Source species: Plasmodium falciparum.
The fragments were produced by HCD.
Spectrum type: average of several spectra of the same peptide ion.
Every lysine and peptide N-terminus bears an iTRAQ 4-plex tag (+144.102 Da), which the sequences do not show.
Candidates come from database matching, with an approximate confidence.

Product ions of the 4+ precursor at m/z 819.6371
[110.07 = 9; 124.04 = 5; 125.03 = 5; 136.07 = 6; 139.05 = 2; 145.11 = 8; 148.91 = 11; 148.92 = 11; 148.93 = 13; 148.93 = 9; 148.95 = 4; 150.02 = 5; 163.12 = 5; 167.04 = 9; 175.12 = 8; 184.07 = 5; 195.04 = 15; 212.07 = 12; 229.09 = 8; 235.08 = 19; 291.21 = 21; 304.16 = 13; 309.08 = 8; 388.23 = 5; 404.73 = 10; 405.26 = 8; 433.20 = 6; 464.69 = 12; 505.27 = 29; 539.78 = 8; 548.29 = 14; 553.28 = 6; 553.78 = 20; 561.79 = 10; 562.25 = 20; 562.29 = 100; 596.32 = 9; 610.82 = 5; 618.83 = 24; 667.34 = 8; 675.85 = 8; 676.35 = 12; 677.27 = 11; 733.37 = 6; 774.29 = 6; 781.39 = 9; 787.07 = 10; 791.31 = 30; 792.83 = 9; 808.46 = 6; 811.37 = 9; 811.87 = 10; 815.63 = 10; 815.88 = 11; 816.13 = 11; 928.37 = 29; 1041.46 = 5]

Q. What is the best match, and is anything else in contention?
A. NKYNSNNINNNINSNNNIHNDEEER - confident, 99%

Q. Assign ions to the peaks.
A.
y1: 175.12
y2: 304.16
y3: 433.20
y4: 562.25
y5: 677.27
y6: 791.31
y7: 928.37
y7 2+: 464.69
y8: 1041.46
y13 2+: 792.83
b4: 808.46
b4 2+: 404.73
b6 2+: 505.27
b7 2+: 562.29
b8 2+: 618.83
b9 2+: 675.85
y6-NH3: 774.29
b7-H2O 2+: 553.28
b7-NH3 2+: 553.78
b9-NH3 2+: 667.34
b11-NH3 2+: 781.39
internal NN: 229.09
Imm-H: 110.07
Imm-Y: 136.07
tag ion: 145.11
b9 2+ isotope: 676.35

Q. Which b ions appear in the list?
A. b4, b6, b7, b8 and b9.

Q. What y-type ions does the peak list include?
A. y1, y2, y3, y4, y5, y6, y7, y8 and y13.

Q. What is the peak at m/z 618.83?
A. m/z 618.83, ion b8 2+, the first 8 residues (NKYNSNNI), charge 2+.